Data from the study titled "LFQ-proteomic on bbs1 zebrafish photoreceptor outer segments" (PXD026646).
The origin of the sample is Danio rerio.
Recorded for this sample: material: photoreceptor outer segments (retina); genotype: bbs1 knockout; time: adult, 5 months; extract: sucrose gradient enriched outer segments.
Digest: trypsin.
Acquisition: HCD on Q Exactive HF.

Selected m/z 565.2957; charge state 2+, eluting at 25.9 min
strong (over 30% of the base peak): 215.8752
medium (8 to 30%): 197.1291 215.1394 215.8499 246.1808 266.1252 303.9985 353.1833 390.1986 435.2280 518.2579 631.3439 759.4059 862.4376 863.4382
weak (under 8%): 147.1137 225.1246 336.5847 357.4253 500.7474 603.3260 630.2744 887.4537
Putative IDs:
1. ELQQLQNEK, probability 99%
Precursor error: -0.6 ppm; Explained intensity: 36%; Backbone bonds with an ion: 6 of 8; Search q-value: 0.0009; Neutral mass: 1128.577 Da
Identified fragments: y1 (147.1137), a2 (215.1394), b2-H2O (225.1246), b3-H2O (353.1833), y3 (390.1986), y7-H2O²⁺ (435.2280), y4 (518.2579), y5 (631.3439), y6 (759.4059), y7 (887.4537)